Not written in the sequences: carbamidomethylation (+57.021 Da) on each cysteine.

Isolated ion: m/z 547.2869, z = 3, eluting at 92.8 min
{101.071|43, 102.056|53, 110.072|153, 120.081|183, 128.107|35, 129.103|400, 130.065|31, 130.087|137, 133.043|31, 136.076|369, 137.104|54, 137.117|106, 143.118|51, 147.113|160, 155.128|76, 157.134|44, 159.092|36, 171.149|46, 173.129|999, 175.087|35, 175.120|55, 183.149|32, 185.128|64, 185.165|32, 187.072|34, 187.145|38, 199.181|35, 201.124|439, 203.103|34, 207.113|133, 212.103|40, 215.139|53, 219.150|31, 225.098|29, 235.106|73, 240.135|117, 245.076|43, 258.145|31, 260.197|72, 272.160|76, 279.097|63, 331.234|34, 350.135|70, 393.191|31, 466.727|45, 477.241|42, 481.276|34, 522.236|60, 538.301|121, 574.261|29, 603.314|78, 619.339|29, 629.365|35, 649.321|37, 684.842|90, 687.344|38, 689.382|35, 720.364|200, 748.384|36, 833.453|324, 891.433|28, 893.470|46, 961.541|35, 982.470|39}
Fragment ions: y_1 at 147.11 | y_2 at 260.20 | y_3 at 331.23 | y_7 at 833.45 | y_8 at 961.54 | y_8++ at 481.28 | y_10++ at 603.31 | y_11++ at 684.84 | y_12++ at 720.36 | b_2 at 201.12 | b_3 at 272.16 | y_1-H2O at 129.10 | y_1-NH3 at 130.09 | a_2 at 173.13 | LA-CO internal at 157.13 | LA internal at 185.13 | AY-CO internal at 207.11 | PN internal at 212.10 | AY internal at 235.11 | EK-H2O internal at 240.14 | DE internal at 245.08 | EK internal at 258.15 | YD internal at 279.10 | AYD internal at 350.14 | PNYQA internal at 574.26 | PNYQAL internal at 687.34 | immonium Q at 101.07 | immonium E at 102.06 | immonium Y at 136.08
Best hit: SLAYDEKPNYQALK
Estimated probability: 90%
Chemical formula: C74H114N18O24
Precursor error: +8.2 ppm
Explained intensity: 70%
Bond coverage: 8 of 13
Protein: Serine/threonine-protein kinase VRK2 (VRK2, Q86Y07)
Position in protein: 297-310
Observed mass: 1638.839 Da

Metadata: The sample is from Homo sapiens. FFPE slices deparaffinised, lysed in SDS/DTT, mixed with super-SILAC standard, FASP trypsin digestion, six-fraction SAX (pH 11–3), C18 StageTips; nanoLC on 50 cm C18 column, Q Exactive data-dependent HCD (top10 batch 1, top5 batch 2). Experimental condition: material: formalin-fixed paraffin-embedded tumor tissue; clinical group: diffuse large B-cell lymphoma; mixed: patient tumor and super-SILAC cell line standard; extract: tryptic peptides, strong anion exchange fractionation. Fragmentation method: HCD.